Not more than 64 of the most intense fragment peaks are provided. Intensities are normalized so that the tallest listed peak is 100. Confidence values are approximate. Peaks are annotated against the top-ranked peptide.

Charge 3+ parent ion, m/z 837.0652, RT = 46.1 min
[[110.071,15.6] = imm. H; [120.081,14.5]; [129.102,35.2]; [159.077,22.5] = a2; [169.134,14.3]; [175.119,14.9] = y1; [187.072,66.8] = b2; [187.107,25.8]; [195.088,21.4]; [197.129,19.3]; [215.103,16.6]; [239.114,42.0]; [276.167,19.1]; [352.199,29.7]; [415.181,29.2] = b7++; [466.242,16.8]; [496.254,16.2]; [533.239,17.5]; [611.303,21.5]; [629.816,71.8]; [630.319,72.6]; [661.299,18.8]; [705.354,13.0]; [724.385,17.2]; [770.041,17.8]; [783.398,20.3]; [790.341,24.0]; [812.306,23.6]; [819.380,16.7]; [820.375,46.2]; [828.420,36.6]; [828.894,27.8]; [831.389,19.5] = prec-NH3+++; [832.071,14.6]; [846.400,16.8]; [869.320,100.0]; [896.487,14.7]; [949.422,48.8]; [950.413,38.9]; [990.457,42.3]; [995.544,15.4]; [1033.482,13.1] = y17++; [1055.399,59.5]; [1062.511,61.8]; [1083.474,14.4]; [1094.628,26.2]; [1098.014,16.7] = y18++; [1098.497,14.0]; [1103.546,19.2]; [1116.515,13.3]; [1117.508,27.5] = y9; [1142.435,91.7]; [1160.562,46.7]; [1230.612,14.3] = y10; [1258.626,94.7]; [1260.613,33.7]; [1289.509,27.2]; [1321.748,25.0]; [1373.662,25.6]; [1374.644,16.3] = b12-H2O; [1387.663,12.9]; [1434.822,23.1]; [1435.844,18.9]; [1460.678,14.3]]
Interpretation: GEKEQQEAIEHIDEVQNEIDR
Match confidence: strong
Bonds covered: 7 of 20; Measured neutral mass: 2508.174 Da

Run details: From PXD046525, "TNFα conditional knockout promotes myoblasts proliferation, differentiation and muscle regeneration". The sample derives from Mus musculus. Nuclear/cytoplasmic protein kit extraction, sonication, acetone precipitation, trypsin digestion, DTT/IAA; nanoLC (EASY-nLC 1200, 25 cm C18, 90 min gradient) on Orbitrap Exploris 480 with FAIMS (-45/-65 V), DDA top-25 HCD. The sample: material: primary myoblasts; genotype: floxed control (Tnf flox); time: 2 days differentiation; extract: nuclear protein fraction. The enzyme used for digestion was trypsin. These are HCD spectra acquired on Orbitrap Exploris 480.